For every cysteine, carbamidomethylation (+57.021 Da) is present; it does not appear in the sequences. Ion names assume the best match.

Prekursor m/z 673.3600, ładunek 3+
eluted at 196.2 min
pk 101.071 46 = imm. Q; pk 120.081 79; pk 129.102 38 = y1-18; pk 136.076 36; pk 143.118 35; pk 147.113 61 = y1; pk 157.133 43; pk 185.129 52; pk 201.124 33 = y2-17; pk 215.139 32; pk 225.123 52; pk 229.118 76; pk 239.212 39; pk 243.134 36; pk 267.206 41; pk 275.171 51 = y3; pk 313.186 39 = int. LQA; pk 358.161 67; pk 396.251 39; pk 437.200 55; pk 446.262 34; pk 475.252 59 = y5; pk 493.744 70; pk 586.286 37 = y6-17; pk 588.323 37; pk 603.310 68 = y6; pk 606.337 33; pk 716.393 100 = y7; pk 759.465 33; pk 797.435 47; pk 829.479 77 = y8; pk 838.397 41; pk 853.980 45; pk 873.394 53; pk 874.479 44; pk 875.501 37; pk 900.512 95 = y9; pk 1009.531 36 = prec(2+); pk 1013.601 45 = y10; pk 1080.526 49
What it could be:
- Q(+0.98)SSSASLETLLALLQAEGAK, 0.55
- QSSSASLETLLALLQAEGAK selected as M+1, 0.30

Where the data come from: The sample comes from Homo sapiens. Conditions of this sample: material: prostate tissue, formalin-fixed paraffin-embedded; method: Super-SILAC spike-in standard, SAX fractionation, Q Exactive; extract: whole cell protein extract, FASP digest. Protein cleavage by trypsin. Fragmented by HCD.